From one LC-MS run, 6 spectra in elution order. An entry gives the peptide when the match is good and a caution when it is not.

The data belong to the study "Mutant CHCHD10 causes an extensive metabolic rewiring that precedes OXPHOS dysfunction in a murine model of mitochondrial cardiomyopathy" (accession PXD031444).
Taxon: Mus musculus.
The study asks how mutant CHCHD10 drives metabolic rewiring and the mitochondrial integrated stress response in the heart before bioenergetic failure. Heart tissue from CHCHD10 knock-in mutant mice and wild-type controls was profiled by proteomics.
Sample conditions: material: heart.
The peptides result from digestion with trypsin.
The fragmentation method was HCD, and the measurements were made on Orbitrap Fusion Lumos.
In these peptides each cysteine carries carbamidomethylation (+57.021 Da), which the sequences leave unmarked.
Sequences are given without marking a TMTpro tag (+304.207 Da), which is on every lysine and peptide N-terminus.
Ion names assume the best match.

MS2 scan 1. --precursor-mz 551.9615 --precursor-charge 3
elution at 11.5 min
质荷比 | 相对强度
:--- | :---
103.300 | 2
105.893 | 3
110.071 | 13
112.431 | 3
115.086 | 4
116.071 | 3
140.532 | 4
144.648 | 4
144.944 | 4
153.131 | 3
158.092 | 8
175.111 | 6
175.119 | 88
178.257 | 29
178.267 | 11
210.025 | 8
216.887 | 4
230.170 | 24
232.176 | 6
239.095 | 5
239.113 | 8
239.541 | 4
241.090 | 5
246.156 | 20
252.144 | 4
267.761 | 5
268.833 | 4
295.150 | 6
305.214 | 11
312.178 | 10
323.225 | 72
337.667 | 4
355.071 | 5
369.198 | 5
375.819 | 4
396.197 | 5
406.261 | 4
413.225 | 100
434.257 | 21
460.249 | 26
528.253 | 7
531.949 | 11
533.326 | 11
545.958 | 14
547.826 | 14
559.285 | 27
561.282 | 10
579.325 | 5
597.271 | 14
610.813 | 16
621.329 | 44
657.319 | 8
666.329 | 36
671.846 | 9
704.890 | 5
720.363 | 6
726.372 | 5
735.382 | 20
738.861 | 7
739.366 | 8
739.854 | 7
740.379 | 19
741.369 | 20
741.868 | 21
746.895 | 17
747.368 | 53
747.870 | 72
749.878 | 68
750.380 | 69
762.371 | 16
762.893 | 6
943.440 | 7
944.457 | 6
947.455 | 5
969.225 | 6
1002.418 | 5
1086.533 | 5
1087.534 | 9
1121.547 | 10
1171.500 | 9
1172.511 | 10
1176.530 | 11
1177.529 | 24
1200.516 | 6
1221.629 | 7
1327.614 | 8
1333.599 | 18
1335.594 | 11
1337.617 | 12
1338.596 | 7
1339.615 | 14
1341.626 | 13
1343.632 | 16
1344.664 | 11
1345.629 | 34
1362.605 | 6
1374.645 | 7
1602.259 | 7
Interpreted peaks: none made
Possible peptides: unassigned

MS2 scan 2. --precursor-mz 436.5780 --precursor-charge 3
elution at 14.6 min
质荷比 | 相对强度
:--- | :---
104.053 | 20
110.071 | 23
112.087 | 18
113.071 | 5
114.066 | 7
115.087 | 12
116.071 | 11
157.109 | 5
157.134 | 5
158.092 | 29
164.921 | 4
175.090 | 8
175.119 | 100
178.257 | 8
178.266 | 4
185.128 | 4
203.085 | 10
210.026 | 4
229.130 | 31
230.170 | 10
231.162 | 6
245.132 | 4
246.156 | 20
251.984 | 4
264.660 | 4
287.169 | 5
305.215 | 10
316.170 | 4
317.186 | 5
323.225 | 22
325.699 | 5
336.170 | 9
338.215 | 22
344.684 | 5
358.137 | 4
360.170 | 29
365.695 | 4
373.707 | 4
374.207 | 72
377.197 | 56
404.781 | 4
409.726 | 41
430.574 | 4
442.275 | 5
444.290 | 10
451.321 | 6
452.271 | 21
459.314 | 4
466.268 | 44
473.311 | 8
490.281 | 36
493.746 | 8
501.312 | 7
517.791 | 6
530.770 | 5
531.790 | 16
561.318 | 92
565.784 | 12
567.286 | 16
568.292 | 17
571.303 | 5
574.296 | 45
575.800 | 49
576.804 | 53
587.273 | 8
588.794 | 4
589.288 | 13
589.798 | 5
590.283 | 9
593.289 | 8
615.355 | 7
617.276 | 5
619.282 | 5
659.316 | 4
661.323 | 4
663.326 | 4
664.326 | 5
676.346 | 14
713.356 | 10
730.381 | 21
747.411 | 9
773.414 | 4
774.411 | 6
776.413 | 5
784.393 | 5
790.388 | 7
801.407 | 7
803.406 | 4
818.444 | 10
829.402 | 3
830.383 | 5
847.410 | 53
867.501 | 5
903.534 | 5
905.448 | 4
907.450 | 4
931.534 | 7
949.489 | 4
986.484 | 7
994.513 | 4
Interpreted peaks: 104.053 [imm(M)], 112.087 [imm(R-NH3)], 157.109 [y1-H2O], 157.134 [internal AI-CO], 158.092 [y1-NH3], 175.090 [internal MA-CO], 175.119 [y1], 185.128 [internal AI], 203.085 [internal MA], 229.130 [y2-NH3], 231.162 [b1++], 245.132 [internal IM], 246.156 [y2], 305.215 [cleaved tag], 316.170 [internal AIM], 358.137 [internal GNDA], 360.170 [y3-NH3], 365.695 [b4-NH3++], 374.207 [b4++], 377.197 [y3], 409.726 [b5++], 430.574 [precursor-H2O+++], 466.268 [b6++], 490.281 [y4], 501.312 [b2-NH3], 531.790 [b7++], 561.318 [y5], 615.355 [b3-NH3], 659.316 [y6-NH3], 676.346 [y6], 730.381 [b4-NH3], 747.411 [b4], 790.388 [y7], 818.444 [b5], 829.402 [y8-H2O], 830.383 [y8-NH3], 847.410 [y8], 903.534 [a6], 931.534 [b6]
Possible peptides: {"RGNDAIMAR": "secure, 99%"}
Matched intensity: 59% | Taxon: Mus musculus

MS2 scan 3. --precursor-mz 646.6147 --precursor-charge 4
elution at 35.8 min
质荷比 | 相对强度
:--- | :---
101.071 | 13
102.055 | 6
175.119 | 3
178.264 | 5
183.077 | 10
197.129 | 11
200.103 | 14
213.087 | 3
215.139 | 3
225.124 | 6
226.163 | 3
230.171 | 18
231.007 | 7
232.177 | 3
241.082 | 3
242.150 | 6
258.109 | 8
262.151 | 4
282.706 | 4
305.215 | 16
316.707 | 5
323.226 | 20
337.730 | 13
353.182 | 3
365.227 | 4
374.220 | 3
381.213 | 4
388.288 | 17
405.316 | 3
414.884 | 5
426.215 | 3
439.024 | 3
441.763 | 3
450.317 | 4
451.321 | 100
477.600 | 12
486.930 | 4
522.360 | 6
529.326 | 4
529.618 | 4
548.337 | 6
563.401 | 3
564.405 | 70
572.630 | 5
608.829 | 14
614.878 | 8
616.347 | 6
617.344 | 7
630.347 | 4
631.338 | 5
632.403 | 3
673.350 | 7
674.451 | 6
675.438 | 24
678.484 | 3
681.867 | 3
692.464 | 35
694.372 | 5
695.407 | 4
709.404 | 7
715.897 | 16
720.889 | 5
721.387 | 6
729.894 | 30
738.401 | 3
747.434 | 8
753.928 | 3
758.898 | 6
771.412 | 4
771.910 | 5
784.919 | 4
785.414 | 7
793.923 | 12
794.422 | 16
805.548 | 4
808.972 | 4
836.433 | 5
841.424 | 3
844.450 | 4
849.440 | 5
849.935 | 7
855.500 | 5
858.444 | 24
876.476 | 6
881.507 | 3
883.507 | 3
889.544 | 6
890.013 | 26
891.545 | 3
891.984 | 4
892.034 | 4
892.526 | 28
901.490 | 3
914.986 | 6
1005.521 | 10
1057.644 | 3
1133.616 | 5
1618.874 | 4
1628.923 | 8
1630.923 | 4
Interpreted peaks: none made
Possible peptides: no peptide assigned

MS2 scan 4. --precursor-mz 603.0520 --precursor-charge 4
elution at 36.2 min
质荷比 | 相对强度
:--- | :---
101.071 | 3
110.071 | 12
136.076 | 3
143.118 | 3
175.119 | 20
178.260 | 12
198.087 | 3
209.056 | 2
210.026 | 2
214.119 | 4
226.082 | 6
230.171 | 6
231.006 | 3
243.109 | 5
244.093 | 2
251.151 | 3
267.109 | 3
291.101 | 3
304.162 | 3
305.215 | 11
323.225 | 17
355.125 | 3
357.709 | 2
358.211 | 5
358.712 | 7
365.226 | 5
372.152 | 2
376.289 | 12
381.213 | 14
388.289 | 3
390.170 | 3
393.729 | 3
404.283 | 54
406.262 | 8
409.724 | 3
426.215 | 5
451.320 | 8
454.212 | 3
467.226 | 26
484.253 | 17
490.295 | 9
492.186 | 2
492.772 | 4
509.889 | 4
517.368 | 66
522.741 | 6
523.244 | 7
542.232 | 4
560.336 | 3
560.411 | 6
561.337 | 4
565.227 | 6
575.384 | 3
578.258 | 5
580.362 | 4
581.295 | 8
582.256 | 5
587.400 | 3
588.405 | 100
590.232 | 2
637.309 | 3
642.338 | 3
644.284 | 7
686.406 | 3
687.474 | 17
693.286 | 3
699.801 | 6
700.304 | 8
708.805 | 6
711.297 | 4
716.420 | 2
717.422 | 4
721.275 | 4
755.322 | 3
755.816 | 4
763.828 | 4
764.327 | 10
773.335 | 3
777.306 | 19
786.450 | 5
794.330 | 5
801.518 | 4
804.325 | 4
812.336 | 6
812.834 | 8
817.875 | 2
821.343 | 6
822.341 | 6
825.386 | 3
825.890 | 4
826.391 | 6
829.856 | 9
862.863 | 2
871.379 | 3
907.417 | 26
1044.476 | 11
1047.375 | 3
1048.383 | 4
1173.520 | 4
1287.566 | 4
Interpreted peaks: 101.071 [imm(Q)], 110.071 [imm(H)], 136.076 [imm(Y)], 175.119 [y1], 214.119 [internal VN], 226.082 [internal EN-H2O], 243.109 [internal NQ], 244.093 [internal EN], 251.151 [internal HL], 267.109 [internal EH], 304.162 [y2], 305.215 [cleaved tag], 372.152 [internal NQE], 376.289 [a1], 390.170 [internal LM(ox)E], 404.283 [b1], 467.226 [y3], 517.368 [b2], 560.411 [a3], 565.227 [y4-NH3], 582.256 [y4], 588.405 [b3], 687.474 [b4], 693.286 [y5-H2O], 711.297 [y5], 794.330 [y6-CH4SO], 801.518 [b5], 907.417 [y7-CH4SO], 1044.476 [y8-CH4SO], 1173.520 [y9-CH4SO], 1287.566 [y10-CH4SO]
Possible peptides: {"VLAVNQENEHLM(ox)EDYER": "probable, 90%"}
Matched intensity: 54% | Taxon: Mus musculus

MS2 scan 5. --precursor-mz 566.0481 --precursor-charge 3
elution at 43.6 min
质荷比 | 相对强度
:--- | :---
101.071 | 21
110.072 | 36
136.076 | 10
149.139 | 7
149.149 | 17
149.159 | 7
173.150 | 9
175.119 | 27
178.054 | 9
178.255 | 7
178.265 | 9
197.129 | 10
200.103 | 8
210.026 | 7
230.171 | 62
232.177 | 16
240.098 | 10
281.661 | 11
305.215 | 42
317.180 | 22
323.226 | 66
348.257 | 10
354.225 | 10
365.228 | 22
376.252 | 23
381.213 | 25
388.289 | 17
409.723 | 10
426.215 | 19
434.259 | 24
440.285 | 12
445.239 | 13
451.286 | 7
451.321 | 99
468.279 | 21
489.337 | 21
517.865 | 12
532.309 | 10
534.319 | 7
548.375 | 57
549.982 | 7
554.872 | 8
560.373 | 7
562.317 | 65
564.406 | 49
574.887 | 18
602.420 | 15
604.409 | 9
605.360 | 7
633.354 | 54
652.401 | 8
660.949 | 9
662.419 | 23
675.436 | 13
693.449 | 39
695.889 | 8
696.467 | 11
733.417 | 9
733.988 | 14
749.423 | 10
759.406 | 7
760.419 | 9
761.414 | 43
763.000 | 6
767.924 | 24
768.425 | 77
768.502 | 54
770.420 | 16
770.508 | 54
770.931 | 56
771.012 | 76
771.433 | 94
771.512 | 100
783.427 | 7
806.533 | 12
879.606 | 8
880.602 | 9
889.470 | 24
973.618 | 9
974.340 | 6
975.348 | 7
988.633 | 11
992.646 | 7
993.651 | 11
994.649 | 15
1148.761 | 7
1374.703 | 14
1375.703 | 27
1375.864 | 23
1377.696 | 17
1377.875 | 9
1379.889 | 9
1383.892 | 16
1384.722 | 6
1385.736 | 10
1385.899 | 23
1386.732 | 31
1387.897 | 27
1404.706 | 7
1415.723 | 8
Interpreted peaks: 305.215 [cleaved tag], 348.257 [a1], 376.252 [b1], 451.321 [y1], 489.337 [b2], 517.865 [b4++], 548.375 [y2], 560.373 [precursor-NH3+++], 574.887 [b5++], 602.420 [b3], 604.409 [y5++], 660.949 [y6++], 662.419 [y3], 1148.761 [b5]
Possible peptides: {"ALLKNPK": "probable, 90%"}
Matched intensity: 16% | Taxon: Mus musculus

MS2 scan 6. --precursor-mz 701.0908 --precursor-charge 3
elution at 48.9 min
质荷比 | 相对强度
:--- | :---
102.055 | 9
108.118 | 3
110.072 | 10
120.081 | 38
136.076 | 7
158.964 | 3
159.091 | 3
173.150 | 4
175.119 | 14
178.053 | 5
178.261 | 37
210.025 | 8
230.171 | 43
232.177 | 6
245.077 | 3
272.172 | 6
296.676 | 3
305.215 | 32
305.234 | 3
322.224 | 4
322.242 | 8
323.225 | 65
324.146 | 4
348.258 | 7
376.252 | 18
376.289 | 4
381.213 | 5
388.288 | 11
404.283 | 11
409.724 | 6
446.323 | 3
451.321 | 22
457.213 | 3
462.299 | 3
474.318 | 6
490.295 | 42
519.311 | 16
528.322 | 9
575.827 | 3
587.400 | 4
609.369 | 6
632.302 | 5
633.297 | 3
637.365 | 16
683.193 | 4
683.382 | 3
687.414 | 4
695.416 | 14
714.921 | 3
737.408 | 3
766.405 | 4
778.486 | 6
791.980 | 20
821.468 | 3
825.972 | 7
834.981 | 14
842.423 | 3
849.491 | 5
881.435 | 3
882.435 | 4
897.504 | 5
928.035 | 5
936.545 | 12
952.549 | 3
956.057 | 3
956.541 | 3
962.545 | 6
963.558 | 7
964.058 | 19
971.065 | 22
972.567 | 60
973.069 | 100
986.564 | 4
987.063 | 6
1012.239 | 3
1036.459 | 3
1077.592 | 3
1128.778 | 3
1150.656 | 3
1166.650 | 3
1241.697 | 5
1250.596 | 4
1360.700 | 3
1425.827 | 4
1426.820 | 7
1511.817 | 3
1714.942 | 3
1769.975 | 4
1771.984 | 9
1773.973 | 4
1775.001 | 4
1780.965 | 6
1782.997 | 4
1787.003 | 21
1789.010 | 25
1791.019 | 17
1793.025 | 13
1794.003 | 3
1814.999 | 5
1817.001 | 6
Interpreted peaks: 159.091 [imm(W)], 305.215 [cleaved tag], 376.289 [a1], 404.283 [b1], 451.321 [y1], 519.311 [b2], 528.322 [y7+++], 575.827 [y6++], 695.416 [precursor-NH3+++], 778.486 [y4], 791.980 [y7++], 825.972 [b8++], 849.491 [y8++], 1150.656 [y6]
Possible peptides: {"VDKWWGNRK": "probable, 90%"}
Matched intensity: 15%